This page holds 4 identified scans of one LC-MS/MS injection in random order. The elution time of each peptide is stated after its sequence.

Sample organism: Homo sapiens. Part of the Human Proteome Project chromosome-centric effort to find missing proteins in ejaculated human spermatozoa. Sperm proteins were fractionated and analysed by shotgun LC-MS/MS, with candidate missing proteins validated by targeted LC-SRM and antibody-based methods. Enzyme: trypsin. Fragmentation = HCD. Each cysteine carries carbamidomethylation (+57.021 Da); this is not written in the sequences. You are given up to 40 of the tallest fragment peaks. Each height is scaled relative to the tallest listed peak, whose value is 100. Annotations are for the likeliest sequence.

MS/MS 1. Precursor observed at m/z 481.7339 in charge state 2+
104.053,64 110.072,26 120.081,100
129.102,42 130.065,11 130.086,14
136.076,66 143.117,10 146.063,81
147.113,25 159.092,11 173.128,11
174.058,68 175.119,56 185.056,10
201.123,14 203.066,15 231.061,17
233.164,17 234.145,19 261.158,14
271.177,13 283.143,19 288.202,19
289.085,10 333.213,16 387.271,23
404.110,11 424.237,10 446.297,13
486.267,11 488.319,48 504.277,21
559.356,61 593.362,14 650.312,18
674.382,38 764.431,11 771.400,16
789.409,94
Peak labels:
175.119,y1 +R
288.202,y2 +L
387.271,y3 +V
488.319,y4 +T
559.356,y5 +A
674.382,y6 +D
789.409,y7 +D
174.058,b1 +(ac)-M
289.085,b2 +D
404.110,b3 +D
271.177,y2-17
771.400,y7-18
146.063,a1
173.128,TV-28 internal
201.123,TV internal
203.066,DD-28 internal
231.061,DD internal
104.053,immonium M
Ranking:
  (ac)-MDDATVLR, probability 0.99
Retention time: 146.1 min

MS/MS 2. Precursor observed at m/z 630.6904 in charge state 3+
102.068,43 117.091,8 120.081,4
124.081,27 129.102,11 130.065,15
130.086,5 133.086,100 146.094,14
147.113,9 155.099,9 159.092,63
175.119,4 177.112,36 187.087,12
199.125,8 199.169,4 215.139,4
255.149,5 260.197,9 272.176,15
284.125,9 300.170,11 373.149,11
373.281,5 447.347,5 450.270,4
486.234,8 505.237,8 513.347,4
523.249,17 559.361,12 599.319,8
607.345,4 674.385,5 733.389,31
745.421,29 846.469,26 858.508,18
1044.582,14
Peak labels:
147.113,y1 +K
260.197,y2 +L
373.281,y3 +L
559.361,y4 +W
674.385,y5 +D
745.421,y6 +A
858.508,y7 +L
1044.582,y8 +W
523.249,b5
733.389,b7 +PL
846.469,b8 +I
129.102,y1-18
130.086,y1-17
505.237,b5-18
284.125,PAD internal
373.149,ADW internal
486.234,WLAD internal
607.345,PADPLI internal
159.092,immonium W
Ranking:
  (pyro)-QKPADPLIWLADWLLK, probability 0.99
Retention time: 311.3 min

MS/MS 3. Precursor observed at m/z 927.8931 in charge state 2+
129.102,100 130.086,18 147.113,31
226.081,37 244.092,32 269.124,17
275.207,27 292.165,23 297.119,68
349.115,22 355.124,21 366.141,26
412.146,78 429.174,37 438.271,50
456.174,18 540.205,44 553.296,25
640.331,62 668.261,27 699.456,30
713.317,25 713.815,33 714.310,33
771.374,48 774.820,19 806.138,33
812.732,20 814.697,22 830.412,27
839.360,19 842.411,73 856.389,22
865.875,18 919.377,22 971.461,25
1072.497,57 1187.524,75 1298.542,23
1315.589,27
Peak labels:
147.113,y1 +K
275.207,y2 +K
438.271,y3 +Y
553.296,y4 +D
640.331,y5 +S
771.374,y6 +M
842.411,y7 +A
1072.497,y9 +TE
1187.524,y10 +D
1315.589,y11 +Q
226.081,b2 +(pyro)-QN
297.119,b3 +A
412.146,b4 +D
540.205,b5 +Q
668.261,b6 +Q
129.102,y1-18
130.086,y1-17
713.317,y12-18(2+)
713.815,y12-17(2+)
269.124,a3
919.377,precursor-17(2+)
244.092,DQ internal
292.165,YK internal
429.174,NADQ internal
714.310,y12-17(2+)+i
Ranking:
  (pyro)-QNADQQDTEAMSDYKK, probability 0.99
Retention time: 77.2 min

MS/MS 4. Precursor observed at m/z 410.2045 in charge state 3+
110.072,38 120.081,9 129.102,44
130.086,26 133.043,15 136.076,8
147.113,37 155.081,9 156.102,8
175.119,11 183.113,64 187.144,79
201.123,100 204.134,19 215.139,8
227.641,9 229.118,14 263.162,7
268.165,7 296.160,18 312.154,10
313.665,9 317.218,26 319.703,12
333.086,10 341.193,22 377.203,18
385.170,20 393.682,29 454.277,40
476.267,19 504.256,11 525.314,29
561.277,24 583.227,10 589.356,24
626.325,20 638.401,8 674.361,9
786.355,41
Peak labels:
147.113,y1 +K
204.134,y2 +G
341.193,y3 +H
454.277,y4 +L
227.641,y4(2+)
626.325,y6 +GD
313.665,y6(2+)
786.355,y7 +C
393.682,y7(2+)
229.118,b2 +EV
129.102,y1-18
130.086,y1-17
385.170,y7-17(2+)
312.154,b3-18
201.123,a2
187.144,TI-28 internal
215.139,TI internal
333.086,CGD internal
110.072,immonium H
133.043,immonium C(cam)
Ranking:
  EVTICGDLHGK, probability 0.99
Retention time: 80.6 min